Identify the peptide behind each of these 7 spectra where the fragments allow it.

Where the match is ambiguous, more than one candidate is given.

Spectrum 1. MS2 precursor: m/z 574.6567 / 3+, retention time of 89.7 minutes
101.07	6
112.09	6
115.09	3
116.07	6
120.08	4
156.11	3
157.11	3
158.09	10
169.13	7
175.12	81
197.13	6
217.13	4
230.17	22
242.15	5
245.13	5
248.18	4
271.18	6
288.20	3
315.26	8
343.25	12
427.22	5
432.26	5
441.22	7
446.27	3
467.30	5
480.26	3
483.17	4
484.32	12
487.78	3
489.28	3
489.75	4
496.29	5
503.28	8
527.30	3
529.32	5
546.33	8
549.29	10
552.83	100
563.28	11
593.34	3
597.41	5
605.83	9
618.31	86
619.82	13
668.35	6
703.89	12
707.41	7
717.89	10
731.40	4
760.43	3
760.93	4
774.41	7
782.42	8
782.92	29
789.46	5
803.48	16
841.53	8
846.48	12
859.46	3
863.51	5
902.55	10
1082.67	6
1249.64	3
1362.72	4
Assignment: unassigned

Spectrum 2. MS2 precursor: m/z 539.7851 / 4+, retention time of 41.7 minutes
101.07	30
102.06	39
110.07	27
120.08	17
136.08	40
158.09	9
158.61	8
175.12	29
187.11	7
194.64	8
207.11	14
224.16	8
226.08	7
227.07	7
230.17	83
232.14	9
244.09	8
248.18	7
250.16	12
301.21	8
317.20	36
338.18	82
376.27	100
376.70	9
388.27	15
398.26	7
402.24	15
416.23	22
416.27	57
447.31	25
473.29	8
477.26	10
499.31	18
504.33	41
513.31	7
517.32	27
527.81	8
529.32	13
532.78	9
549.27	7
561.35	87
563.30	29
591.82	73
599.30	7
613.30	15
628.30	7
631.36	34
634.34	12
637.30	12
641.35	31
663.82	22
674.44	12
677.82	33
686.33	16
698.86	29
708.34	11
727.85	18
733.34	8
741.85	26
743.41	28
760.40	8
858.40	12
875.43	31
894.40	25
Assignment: (+229.16)-SVTNEDVTQEQLGGAK(+229.16) with a sodium ion in place of a proton (+21.982 Da); the site is not settled
Estimated confidence: 0.90
Assigned peaks:
101.07	30	imm(Q)
102.06	39	imm(E)
110.07	27	?
120.08	17	?
136.08	40	?
158.09	9	?
158.61	8	?
175.12	29	?
187.11	7	?
194.64	8	?
207.11	14	?
224.16	8	y2^2+
226.08	7	internal NE-H2O
227.07	7	?
230.17	83	intact tag
232.14	9	?
244.09	8	internal NE
248.18	7	?
250.16	12	?
301.21	8	?
317.20	36	b1
338.18	82	?
376.27	100	y1
376.70	9	?
388.27	15	a2
398.26	7	b2-H2O
402.24	15	?
416.23	22	?
416.27	57	b2
447.31	25	y2
473.29	8	?
477.26	10	y7^2+
499.31	18	b3-H2O
504.33	41	y3
513.31	7	?
517.32	27	b3
527.81	8	?
529.32	13	?
532.78	9	y8-NH3^2+
549.27	7	?
561.35	87	y4
563.30	29	?
591.82	73	y9^2+
599.30	7	?
613.30	15	?
628.30	7	?
631.36	34	b4
634.34	12	?
637.30	12	?
641.35	31	y10^2+
663.82	22	?
674.44	12	y5
677.82	33	?
686.33	16	?
698.86	29	y11^2+
708.34	11	?
727.85	18	?
733.34	8	?
741.85	26	?
743.41	28	?
760.40	8	b5
858.40	12	b6-NH3
875.43	31	b6
894.40	25	?

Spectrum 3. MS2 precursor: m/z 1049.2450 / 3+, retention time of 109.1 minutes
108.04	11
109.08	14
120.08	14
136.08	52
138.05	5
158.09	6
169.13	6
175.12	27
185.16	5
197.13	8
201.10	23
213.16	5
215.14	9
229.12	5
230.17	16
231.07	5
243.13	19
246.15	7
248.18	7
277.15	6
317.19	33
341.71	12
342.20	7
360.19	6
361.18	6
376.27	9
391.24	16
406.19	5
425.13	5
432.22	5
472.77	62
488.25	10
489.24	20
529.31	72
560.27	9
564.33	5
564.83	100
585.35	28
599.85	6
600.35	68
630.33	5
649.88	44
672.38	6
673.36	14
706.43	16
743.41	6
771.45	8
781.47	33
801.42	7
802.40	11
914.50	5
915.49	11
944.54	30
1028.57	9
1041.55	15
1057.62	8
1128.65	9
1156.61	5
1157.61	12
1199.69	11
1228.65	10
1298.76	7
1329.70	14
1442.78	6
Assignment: (+229.16)-VGAGAPVYLAAVLEYLTAEILELAGN(+0.98)AAR
Estimated confidence: 0.99
Assigned peaks:
108.04	11	?
109.08	14	?
120.08	14	?
136.08	52	imm(Y)
138.05	5	?
158.09	6	y1-NH3
169.13	6	?
175.12	27	y1
185.16	5	?
197.13	8	?
201.10	23	?
213.16	5	?
215.14	9	?
229.12	5	?
230.17	16	intact tag
231.07	5	?
243.13	19	?
246.15	7	y2
248.18	7	?
277.15	6	?
317.19	33	y3
341.71	12	?
342.20	7	internal VLE
360.19	6	internal PVY
361.18	6	?
376.27	9	?
391.24	16	?
406.19	5	internal LEY
425.13	5	?
432.22	5	y4
472.77	62	?
488.25	10	?
489.24	20	y5
529.31	72	?
560.27	9	y6
564.33	5	?
564.83	100	?
585.35	28	b5
599.85	6	?
600.35	68	?
630.33	5	?
649.88	44	?
672.38	6	?
673.36	14	y7
706.43	16	?
743.41	6	?
771.45	8	?
781.47	33	b7
801.42	7	?
802.40	11	y8
914.50	5	?
915.49	11	y9
944.54	30	b8
1028.57	9	y10
1041.55	15	?
1057.62	8	b9
1128.65	9	b10
1156.61	5	?
1157.61	12	y11
1199.69	11	b11
1228.65	10	y12
1298.76	7	b12
1329.70	14	y13
1442.78	6	y14

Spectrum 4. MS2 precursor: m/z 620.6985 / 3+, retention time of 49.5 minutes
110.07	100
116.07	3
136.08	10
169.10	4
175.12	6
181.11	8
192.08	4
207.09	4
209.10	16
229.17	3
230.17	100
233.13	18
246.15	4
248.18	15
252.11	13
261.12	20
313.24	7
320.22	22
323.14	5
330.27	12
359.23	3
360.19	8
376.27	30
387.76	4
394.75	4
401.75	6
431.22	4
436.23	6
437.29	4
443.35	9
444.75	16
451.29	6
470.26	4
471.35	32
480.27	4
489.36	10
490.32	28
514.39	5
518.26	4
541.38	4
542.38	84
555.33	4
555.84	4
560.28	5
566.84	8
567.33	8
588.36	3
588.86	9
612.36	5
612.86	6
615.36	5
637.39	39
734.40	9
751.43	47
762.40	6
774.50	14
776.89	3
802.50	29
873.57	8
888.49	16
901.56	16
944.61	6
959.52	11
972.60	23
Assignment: K(+229.16)IAPYVAHNFNK(+229.16)
Estimated confidence: 0.60
Close rivals: (+229.16)-KIAPYVAHNFNK(+229.16) 0.35
Assigned peaks (first sequence):
110.07	100	imm(H)
116.07	3	?
136.08	10	imm(Y)
169.10	4	internal AP
175.12	6	?
181.11	8	internal AH-CO
192.08	4	?
207.09	4	?
209.10	16	internal AH
229.17	3	?
230.17	100	intact tag
233.13	18	internal PY-CO
246.15	4	?
248.18	15	?
252.11	13	internal HN
261.12	20	internal PY
313.24	7	?
320.22	22	b4^2+
323.14	5	internal AHN
330.27	12	a1
359.23	3	?
360.19	8	internal PYV
376.27	30	y1
387.76	4	?
394.75	4	?
401.75	6	b5^2+
431.22	4	internal APYV
436.23	6	y5-NH3^2+
437.29	4	?
443.35	9	a2
444.75	16	y5^2+
451.29	6	b6^2+
470.26	4	?
471.35	32	b2
480.27	4	y6^2+
489.36	10	?
490.32	28	y2
514.39	5	a3
518.26	4	?
541.38	4	?
542.38	84	b3
555.33	4	b8^2+
555.84	4	b8^2+ isotope
560.28	5	?
566.84	8	?
567.33	8	?
588.36	3	?
588.86	9	?
612.36	5	b9^2+
612.86	6	b9^2+ isotope
615.36	5	?
637.39	39	y3
734.40	9	y4-NH3
751.43	47	y4
762.40	6	?
774.50	14	a5
776.89	3	?
802.50	29	b5
873.57	8	a6
888.49	16	y5
901.56	16	b6
944.61	6	a7
959.52	11	y6
972.60	23	b7

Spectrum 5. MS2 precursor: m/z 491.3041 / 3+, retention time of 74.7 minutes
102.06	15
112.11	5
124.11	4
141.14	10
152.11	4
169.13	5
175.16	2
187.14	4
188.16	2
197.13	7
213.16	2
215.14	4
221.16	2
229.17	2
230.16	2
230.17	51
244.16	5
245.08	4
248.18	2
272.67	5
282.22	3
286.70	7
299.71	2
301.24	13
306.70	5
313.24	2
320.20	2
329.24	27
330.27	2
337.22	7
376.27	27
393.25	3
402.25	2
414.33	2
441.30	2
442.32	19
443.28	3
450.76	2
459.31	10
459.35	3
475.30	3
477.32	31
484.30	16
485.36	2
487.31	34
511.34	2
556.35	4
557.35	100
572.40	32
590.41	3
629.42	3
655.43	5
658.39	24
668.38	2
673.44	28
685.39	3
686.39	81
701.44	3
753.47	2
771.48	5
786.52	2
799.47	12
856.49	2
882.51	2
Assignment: (+229.16)-VLDELTLT(-18.01)K(+229.16)
Estimated confidence: 0.80
Close rivals: (+229.16)-VLDELT(-18.01)LTK(+229.16) 0.05; another sequence or form 0.15
Assigned peaks (first sequence):
102.06	15	imm(E)
112.11	5	?
124.11	4	?
141.14	10	?
152.11	4	?
169.13	5	internal LT(-18.01)-CO
175.16	2	?
187.14	4	internal LT-CO
188.16	2	?
197.13	7	internal LT(-18.01)
213.16	2	?
215.14	4	internal LT
221.16	2	?
229.17	2	?
230.16	2	y2^2+
230.17	51	intact tag
244.16	5	?
245.08	4	internal DE
248.18	2	?
272.67	5	?
282.22	3	?
286.70	7	y3^2+
299.71	2	?
301.24	13	a1
306.70	5	?
313.24	2	?
320.20	2	?
329.24	27	b1
330.27	2	?
337.22	7	y4^2+
376.27	27	y1
393.25	3	?
402.25	2	?
414.33	2	a2
441.30	2	y2-H2O
442.32	19	b2
443.28	3	?
450.76	2	?
459.31	10	y2
459.35	3	?
475.30	3	?
477.32	31	?
484.30	16	?
485.36	2	?
487.31	34	?
511.34	2	?
556.35	4	?
557.35	100	b3
572.40	32	y3
590.41	3	?
629.42	3	?
655.43	5	y4-H2O
658.39	24	a4
668.38	2	b4-H2O
673.44	28	y4
685.39	3	?
686.39	81	b4
701.44	3	?
753.47	2	?
771.48	5	a5
786.52	2	y5
799.47	12	b5
856.49	2	?
882.51	2	b6-H2O

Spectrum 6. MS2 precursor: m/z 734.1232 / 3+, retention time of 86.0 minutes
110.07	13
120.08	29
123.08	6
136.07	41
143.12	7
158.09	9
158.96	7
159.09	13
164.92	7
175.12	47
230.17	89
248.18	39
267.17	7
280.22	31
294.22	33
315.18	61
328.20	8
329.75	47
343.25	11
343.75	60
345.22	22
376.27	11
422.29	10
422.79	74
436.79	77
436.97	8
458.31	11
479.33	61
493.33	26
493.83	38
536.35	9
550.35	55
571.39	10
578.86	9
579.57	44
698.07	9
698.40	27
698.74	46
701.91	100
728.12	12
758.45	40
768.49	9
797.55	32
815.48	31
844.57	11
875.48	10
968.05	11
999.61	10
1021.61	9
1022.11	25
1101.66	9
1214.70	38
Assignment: (+229.16)-K(+229.16)VWINTSDIILIGLR selected as M+1
Estimated confidence: 0.99
Assigned peaks:
110.07	13	?
120.08	29	?
123.08	6	?
136.07	41	?
143.12	7	?
158.09	9	y1-NH3
158.96	7	?
159.09	13	imm(W)
164.92	7	?
175.12	47	y1
230.17	89	intact tag
248.18	39	?
267.17	7	?
280.22	31	?
294.22	33	b1^2+
315.18	61	?
328.20	8	y3-NH3
329.75	47	?
343.25	11	?
343.75	60	b2^2+
345.22	22	y3
376.27	11	?
422.29	10	?
422.79	74	?
436.79	77	b3^2+
436.97	8	?
458.31	11	y4
479.33	61	?
493.33	26	b4^2+
493.83	38	b4^2+ isotope
536.35	9	?
550.35	55	b5^2+
571.39	10	y5
578.86	9	?
579.57	44	?
698.07	9	?
698.40	27	?
698.74	46	?
701.91	100	b8^2+
728.12	12	precursor-NH3^3+
758.45	40	b9^2+
768.49	9	?
797.55	32	y7
815.48	31	?
844.57	11	a3
875.48	10	?
968.05	11	?
999.61	10	y9
1021.61	9	?
1022.11	25	?
1101.66	9	?
1214.70	38	y11

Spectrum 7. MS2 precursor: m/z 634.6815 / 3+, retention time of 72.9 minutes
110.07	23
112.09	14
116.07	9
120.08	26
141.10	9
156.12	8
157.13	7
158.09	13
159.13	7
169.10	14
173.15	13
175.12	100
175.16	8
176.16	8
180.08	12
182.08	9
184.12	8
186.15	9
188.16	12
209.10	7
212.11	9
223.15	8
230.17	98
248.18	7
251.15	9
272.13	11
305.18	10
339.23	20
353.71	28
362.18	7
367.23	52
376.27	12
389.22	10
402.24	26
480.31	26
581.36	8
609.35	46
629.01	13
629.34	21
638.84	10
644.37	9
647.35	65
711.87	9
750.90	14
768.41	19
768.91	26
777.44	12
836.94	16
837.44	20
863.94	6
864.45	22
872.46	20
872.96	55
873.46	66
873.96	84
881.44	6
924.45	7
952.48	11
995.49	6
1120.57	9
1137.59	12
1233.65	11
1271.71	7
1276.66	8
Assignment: no reliable match

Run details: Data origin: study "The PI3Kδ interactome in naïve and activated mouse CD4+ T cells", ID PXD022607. Origin (species): Mus musculus. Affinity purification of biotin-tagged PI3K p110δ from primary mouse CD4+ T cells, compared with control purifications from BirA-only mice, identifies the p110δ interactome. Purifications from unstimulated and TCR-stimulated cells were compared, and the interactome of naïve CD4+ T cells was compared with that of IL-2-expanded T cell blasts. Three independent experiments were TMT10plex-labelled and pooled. Conditions of this sample: material: CD4+ T cell blasts; extract: streptavidin affinity purification; mixed: p110δ-AviTag vs control pull-down, unstimulated vs TCR-stimulated. Protease: trypsin. Acquisition details: instrument Q Exactive Plus, fragmentation HCD.